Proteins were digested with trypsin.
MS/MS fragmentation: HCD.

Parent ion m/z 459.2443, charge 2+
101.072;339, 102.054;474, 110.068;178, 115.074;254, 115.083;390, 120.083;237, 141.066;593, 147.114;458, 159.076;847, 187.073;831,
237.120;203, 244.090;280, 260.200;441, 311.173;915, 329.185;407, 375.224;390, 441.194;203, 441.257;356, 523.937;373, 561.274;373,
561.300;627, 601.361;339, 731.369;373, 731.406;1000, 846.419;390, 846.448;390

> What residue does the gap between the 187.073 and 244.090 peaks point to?
The peaks are 57.017 apart, matching glycine (G) with residue mass 57.021.

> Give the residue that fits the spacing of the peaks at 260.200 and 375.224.
The gap equals 115.024 and corresponds to aspartate (D), which has a residue mass of 115.027.

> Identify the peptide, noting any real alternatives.
ADGLWDLK (confidence 90%)

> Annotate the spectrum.
147.114: y1+; 159.076: a2+; 187.073: b2+; 244.090: b3+; 260.200: y2+; 329.185: y5-NH3++; 375.224: y3+; 561.300: y4+; 731.406: y6+; 846.448: y7+

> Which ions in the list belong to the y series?
y1, y2, y3, y4, y6 and y7.

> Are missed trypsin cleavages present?
Missed sites: 0.